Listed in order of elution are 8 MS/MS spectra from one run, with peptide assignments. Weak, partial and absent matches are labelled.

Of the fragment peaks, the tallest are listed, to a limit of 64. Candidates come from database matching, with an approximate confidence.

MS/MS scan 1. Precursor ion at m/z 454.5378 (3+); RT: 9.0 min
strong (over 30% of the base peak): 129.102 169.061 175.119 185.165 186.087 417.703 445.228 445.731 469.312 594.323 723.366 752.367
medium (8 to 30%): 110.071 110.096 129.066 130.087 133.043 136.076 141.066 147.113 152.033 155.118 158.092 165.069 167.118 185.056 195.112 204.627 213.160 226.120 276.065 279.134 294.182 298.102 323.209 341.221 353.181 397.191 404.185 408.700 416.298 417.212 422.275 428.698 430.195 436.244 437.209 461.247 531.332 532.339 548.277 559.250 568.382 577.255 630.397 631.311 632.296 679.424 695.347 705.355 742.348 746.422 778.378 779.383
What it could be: unassigned

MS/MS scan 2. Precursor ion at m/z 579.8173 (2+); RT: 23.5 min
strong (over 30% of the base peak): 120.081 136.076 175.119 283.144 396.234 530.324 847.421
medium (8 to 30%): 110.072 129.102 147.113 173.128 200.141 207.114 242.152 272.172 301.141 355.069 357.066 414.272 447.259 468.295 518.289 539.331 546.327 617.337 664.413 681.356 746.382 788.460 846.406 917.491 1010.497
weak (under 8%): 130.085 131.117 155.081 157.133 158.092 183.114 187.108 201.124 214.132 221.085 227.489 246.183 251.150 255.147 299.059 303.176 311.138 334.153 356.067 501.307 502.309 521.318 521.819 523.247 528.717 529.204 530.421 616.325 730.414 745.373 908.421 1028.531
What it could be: {"LQEEIVNSVK": 0.85}
From protein: Iron-sulfur clusters transporter ABCB7, mitochondrial (ABCB7, E1BPL3)
Position in protein: 736-745
Residues whose order the peaks leave open: L1-Q2, E4-I5, N7-S8
Ions assigned:
| m/z | ion |
|---|---|
| 129.102 | y1-H2O |
| 130.085 | y1-NH3 |
| 147.113 | y1 |
| 242.152 | b2 |
| 246.183 | y2 |
| 447.259 | y4 |
| 546.327 | y5 |
| 788.460 | y7 |
| 917.491 | y8 |
| 1028.531 | y9-NH3 |

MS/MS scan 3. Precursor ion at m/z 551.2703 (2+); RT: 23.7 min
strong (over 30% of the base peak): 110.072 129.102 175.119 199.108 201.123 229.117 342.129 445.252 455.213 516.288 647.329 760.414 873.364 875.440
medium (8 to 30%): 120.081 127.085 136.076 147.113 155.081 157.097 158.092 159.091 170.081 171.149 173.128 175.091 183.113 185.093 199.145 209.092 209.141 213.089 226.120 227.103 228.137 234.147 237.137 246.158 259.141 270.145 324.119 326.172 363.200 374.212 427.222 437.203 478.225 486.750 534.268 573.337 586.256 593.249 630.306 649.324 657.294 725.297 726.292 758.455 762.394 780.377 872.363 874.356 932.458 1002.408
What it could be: {"EPDSPC(cam)RLK": 0.50}
Ions assigned:
| m/z | ion |
|---|---|
| 129.102 | y1-H2O |
| 147.113 | y1 |
| 199.108 | a2 |
| 209.092 | b2-H2O |
| 227.103 | b2 |
| 324.119 | b3-H2O |
| 342.129 | b3 |
| 478.225 | b8^2 |
| 486.750 | y8^2 |
| 760.414 | y6 |
| 875.440 | y7 |

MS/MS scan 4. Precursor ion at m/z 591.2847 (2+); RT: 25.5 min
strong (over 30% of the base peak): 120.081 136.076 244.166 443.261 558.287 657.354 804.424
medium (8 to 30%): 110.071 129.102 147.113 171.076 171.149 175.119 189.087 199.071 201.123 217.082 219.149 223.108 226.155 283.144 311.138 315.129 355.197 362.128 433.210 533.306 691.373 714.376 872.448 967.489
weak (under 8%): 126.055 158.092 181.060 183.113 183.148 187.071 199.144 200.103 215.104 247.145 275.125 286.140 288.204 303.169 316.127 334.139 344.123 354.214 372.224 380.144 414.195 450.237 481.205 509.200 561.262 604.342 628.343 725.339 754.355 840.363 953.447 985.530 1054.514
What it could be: {"EVLDQVC(cam)YR": 0.70}
Ions assigned:
| m/z | ion |
|---|---|
| 136.076 | immonium Y |
| 158.092 | y1-NH3 |
| 175.119 | y1 |
| 201.123 | a2 |
| 725.339 | y5 |
| 840.363 | y6 |
| 953.447 | y7 |

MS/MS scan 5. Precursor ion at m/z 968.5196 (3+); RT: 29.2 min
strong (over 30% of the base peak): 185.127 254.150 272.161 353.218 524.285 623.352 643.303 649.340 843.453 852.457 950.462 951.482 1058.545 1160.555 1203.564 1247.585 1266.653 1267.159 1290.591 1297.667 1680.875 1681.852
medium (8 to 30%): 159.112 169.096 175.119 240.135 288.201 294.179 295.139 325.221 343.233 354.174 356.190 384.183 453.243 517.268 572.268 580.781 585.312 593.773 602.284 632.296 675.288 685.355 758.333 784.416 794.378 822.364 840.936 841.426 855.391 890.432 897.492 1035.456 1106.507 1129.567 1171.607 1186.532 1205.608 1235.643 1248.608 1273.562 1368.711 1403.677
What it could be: no reliable match

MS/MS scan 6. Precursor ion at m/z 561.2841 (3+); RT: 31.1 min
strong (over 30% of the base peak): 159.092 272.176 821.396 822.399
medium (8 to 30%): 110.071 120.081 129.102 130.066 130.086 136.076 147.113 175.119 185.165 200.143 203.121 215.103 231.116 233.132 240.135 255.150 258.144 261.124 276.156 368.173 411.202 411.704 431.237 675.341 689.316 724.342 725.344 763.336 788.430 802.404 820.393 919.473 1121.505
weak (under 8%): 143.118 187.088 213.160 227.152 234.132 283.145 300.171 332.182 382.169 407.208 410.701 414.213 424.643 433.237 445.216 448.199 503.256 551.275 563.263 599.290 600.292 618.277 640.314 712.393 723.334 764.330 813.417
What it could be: none found

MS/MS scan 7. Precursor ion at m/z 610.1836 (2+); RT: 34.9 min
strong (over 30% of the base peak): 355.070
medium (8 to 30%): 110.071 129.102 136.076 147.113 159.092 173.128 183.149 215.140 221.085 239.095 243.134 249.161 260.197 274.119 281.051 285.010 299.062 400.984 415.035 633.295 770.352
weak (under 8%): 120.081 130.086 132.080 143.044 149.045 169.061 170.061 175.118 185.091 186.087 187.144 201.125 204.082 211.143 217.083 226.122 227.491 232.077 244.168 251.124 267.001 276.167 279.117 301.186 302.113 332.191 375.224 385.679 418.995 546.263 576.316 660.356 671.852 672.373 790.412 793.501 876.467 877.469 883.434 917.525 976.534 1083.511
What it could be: unassigned

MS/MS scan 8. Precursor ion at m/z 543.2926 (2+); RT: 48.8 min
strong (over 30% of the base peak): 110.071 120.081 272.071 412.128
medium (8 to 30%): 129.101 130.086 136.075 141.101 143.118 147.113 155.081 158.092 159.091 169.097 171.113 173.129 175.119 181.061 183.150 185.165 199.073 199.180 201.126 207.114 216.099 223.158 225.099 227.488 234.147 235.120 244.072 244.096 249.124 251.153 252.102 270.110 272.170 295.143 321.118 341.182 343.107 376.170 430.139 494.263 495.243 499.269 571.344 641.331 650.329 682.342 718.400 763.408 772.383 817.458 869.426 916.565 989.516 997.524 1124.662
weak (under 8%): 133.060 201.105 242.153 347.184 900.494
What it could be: no peptide assigned

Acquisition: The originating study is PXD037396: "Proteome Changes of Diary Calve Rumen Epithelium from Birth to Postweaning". The sample derives from Bos taurus. Experimental condition: strain: Holstein; material: rumen epithelium. Proteolysis: trypsin. Data were collected with HCD fragmentation on Q Exactive HF.